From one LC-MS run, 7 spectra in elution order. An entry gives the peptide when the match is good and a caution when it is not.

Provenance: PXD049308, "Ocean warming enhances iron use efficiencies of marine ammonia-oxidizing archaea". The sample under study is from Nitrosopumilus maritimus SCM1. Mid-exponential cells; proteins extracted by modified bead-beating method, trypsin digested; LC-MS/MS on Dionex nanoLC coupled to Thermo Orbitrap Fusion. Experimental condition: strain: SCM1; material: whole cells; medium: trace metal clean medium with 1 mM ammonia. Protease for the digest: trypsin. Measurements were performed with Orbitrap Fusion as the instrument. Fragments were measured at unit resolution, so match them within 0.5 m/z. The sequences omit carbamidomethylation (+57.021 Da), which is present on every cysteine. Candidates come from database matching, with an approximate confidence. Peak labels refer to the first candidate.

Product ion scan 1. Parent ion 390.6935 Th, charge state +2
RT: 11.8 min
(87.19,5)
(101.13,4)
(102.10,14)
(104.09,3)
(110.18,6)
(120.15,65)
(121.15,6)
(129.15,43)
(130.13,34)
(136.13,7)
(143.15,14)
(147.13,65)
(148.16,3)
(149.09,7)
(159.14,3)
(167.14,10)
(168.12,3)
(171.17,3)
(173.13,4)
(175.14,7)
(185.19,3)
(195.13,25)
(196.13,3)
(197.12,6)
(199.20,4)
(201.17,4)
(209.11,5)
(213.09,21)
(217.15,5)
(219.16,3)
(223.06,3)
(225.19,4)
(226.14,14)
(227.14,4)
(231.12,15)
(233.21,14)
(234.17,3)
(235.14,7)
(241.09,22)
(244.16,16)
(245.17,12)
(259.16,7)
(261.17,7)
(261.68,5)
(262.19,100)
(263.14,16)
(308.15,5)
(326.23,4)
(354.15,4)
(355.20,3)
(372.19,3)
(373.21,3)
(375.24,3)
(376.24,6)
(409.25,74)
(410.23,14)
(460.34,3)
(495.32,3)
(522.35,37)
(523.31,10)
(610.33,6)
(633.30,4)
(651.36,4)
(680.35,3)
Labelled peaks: {"223.06": "y2", "651.36": "y6", "633.30": "y6-H2O", "225.19": "b2-H2O", "102.10": "a1", "120.15": "imm. F"}
Proposed peptide: EIDSLFG
Confidence: low
Could also be: none found

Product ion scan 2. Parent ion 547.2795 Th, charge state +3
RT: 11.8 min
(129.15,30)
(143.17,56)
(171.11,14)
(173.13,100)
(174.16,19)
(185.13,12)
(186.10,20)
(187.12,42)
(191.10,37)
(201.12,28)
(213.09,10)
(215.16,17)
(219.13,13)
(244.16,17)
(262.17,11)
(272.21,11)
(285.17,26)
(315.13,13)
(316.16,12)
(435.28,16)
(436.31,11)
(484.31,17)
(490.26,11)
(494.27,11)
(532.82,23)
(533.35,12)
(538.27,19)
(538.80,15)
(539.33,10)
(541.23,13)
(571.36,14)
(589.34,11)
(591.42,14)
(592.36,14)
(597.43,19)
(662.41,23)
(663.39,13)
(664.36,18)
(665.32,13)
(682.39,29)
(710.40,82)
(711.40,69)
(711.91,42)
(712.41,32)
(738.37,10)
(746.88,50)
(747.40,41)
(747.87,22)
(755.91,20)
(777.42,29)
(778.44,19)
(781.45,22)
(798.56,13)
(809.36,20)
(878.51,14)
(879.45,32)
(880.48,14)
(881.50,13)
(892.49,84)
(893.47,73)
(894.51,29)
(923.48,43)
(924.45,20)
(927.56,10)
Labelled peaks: {"244.16": "y2", "571.36": "y5", "798.56": "y7", "927.56": "y8", "532.82": "y9++", "589.34": "y10++", "746.88": "y13++", "219.13": "b2", "129.15": "y1-H2O", "191.10": "a2", "201.12": "b2-H2O or y3++"}
Proposed peptide: FADEIHENLGNRPK
Confidence: high
Could also be: none found
Modified residues: none
Bonds covered: 8 of 13

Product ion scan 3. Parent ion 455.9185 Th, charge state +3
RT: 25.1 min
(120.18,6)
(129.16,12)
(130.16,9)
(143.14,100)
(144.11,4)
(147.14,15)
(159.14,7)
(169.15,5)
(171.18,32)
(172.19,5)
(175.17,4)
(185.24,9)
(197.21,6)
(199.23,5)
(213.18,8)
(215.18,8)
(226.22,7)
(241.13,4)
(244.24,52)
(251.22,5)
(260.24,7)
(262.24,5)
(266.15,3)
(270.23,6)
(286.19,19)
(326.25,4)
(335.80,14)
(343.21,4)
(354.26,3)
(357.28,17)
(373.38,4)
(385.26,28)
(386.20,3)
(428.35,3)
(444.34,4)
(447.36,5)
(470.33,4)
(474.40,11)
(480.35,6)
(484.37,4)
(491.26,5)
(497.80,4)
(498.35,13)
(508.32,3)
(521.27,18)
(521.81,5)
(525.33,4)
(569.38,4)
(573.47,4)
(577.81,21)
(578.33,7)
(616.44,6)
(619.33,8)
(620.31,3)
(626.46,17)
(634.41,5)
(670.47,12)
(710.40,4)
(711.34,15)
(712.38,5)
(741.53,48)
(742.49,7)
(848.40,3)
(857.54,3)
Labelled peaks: {"147.14": "y1", "260.24": "y2", "373.38": "y3", "616.44": "y5", "857.54": "y7", "129.16": "y1-H2O", "241.13": "b2-H2O", "491.26": "b4-H2O", "619.33": "y10++ or b5-H2O"}
Proposed peptide: EEIHQIDQLLK
Confidence: fairly high
Could also be: none found
Modified residues: none
Bonds covered: 5 of 10

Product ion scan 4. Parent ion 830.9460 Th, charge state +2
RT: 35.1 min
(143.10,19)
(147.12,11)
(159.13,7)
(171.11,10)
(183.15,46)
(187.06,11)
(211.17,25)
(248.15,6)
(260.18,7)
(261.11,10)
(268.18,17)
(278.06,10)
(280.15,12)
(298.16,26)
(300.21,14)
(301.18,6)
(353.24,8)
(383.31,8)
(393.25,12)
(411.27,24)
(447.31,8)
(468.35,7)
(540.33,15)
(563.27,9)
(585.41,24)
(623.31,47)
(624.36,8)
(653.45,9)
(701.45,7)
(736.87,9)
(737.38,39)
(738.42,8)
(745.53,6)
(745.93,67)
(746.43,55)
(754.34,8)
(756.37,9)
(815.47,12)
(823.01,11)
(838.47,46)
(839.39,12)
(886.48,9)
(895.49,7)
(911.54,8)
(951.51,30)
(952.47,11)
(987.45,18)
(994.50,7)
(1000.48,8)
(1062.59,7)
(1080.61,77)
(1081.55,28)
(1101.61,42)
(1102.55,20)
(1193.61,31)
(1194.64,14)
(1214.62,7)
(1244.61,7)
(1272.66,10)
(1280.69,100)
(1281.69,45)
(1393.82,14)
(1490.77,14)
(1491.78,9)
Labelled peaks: {"147.12": "y1", "248.15": "y2", "411.27": "y3", "623.31": "y5", "737.38": "y6", "838.47": "y7", "951.51": "y8", "1080.61": "y9", "1193.61": "y10", "1280.69": "y11", "1393.82": "y12", "1490.77": "y13", "745.93": "y13++", "171.11": "b2", "268.18": "b3", "468.35": "b5", "393.25": "y3-H2O", "1062.59": "y9-H2O", "736.87": "y13-H2O++", "563.27": "b6-H2O", "143.10": "a2", "353.24": "a4", "624.36": "y5 13C", "738.42": "y6 13C", "839.39": "y7 13C", "952.47": "y8 13C", "1081.55": "y9 13C", "1194.64": "y10 13C", "1281.69": "y11 13C", "1491.78": "y13 13C"}
Proposed peptide: GIPLSIELTNPDYTK
Confidence: high
Could also be: none found
Modified residues: none
Bonds covered: 12 of 14

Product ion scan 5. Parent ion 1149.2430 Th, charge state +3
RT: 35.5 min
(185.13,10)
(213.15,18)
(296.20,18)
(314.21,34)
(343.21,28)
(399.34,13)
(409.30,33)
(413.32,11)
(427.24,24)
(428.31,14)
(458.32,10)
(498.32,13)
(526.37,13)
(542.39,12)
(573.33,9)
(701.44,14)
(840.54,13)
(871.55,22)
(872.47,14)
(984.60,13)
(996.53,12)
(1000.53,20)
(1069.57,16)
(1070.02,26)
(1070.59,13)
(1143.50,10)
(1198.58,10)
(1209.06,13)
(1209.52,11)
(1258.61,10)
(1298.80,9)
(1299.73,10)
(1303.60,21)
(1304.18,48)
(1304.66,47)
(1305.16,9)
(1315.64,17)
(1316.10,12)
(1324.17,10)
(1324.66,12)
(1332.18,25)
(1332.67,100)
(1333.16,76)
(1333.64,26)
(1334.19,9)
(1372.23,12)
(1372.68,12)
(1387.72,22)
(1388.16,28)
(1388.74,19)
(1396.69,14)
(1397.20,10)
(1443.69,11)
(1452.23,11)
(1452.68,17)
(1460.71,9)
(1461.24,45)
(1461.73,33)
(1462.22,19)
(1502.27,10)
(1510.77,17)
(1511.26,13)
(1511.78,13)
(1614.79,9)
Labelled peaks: {"343.21": "y3", "458.32": "y4", "573.33": "y5", "701.44": "y6", "871.55": "y8", "984.60": "y9", "542.39": "y10++", "1298.80": "y12", "1614.79": "y15", "1069.57": "y20++", "1303.60": "y25++", "1332.18": "y26++", "1460.71": "y28++", "213.15": "b2", "314.21": "b3", "427.24": "b4", "526.37": "b5", "840.54": "b8", "296.20": "b3-H2O", "409.30": "b4-H2O", "185.13": "a2", "399.34": "a4", "498.32": "a5", "1143.50": "precursor-H2O+++", "872.47": "y8 13C"}
Proposed peptide: IVTLVEQGPNSGIFSSSDSNDQSVIGIKDDAPR
Confidence: high
Could also be: none found
Modified residues: none
Bonds covered: 16 of 32

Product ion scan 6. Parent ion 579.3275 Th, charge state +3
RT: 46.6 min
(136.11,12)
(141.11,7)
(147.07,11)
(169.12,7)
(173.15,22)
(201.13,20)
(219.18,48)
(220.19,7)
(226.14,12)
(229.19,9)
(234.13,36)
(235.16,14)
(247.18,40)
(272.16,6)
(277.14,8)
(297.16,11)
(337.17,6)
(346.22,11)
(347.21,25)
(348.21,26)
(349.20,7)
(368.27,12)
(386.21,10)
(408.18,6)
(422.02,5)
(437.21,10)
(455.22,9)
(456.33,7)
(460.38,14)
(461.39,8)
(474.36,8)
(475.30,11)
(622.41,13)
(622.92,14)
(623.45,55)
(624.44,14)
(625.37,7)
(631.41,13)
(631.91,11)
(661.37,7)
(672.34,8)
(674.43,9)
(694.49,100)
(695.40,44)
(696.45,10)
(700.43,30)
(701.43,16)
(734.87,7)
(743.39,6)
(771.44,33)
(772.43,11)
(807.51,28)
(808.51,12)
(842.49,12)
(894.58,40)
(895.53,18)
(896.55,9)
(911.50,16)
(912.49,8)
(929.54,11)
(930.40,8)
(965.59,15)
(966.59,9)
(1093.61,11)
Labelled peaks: {"147.07": "y1", "234.13": "y2", "347.21": "y3", "460.38": "y4", "623.45": "y5", "694.49": "y6", "807.51": "y7", "894.58": "y8", "965.59": "y9", "1093.61": "y11", "631.41": "y13++", "247.18": "b2", "346.22": "b3", "475.30": "b4", "700.43": "b7", "771.44": "b8", "386.21": "b8++", "842.49": "b9", "422.02": "b9++", "929.54": "b10", "474.36": "y9-H2O++", "622.41": "y13-H2O++", "229.19": "b2-H2O", "911.50": "b10-H2O", "219.18": "a2", "672.34": "a7", "136.11": "imm. Y", "624.44": "y5 13C", "701.43": "b7 13C", "772.43": "b8 13C", "808.51": "y7 13C", "895.53": "y8 13C", "912.49": "b10-H2O 13C", "966.59": "y9 13C"}
Proposed peptide: FVVEPAGAASLAYLISK
Confidence: high
Could also be: none found
Modified residues: none
Bonds covered: 14 of 16

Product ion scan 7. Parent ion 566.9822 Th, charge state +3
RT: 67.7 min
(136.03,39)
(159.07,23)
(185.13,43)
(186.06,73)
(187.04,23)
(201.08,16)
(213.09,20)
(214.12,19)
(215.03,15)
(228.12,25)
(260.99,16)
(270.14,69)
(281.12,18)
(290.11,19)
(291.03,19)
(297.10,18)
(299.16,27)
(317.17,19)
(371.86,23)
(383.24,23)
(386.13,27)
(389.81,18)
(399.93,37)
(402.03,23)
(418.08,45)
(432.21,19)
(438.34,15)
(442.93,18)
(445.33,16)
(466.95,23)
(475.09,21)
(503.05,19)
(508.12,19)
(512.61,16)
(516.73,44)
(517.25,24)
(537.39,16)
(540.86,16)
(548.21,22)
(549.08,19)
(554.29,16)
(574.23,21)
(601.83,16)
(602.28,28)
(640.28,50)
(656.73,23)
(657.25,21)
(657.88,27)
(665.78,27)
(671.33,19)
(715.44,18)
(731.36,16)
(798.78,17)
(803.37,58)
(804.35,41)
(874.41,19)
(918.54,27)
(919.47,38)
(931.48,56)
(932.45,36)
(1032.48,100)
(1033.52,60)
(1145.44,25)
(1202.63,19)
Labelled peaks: {"383.24": "y3", "640.28": "y6", "803.37": "y7", "874.41": "y8", "931.48": "y9", "1032.48": "y10", "516.73": "y10++", "1145.44": "y11", "1202.63": "y12", "601.83": "y12++", "665.78": "y13++", "715.44": "y14++", "548.21": "y16+++", "270.14": "b3", "185.13": "b4++", "554.29": "b6", "228.12": "y2-H2O", "136.03": "imm. Y", "932.45": "y9 13C", "1033.52": "y10 13C"}
Proposed peptide: GVIVQGITGAYGSLHAR
Confidence: high
Could also be: none found
Modified residues: none
Bonds covered: 11 of 16